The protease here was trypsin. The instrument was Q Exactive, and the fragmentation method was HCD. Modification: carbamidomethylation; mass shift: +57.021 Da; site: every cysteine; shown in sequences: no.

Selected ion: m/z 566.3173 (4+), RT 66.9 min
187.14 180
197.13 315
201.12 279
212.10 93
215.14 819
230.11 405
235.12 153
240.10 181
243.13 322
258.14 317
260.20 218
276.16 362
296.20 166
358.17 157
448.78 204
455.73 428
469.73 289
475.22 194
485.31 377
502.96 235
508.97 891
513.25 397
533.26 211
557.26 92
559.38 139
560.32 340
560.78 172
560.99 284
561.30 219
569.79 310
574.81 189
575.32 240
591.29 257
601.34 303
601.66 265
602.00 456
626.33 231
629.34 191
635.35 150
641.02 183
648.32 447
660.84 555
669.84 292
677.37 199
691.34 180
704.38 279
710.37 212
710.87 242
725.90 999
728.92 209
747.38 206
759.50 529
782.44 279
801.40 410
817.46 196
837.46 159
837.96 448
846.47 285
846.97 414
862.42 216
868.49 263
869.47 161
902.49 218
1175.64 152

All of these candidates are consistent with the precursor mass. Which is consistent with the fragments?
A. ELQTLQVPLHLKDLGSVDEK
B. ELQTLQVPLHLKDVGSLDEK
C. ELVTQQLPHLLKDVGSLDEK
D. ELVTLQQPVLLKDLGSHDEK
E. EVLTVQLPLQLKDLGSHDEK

Which one? C, ELVTQQLPHLLKDVGSLDEK. b and y ions matched: 6 for A, 8 for B, 11 for C, 5 for D and 2 for E.

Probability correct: 0.99
Labelled peaks: 725.90 y13²⁺, 215.14 a2, 837.96 y15-NH3²⁺, 648.32 y6, 846.97 y15²⁺ iso1, 276.16 y2, 243.13 b2, 258.14 y2-H2O, 846.47 y15²⁺, 782.44 y14²⁺, 591.29 y5, 862.42 y8, 747.38 y7, 677.37 y12²⁺, 641.02 y17³⁺, 837.46 y15-H2O²⁺, 358.17 int. TQQ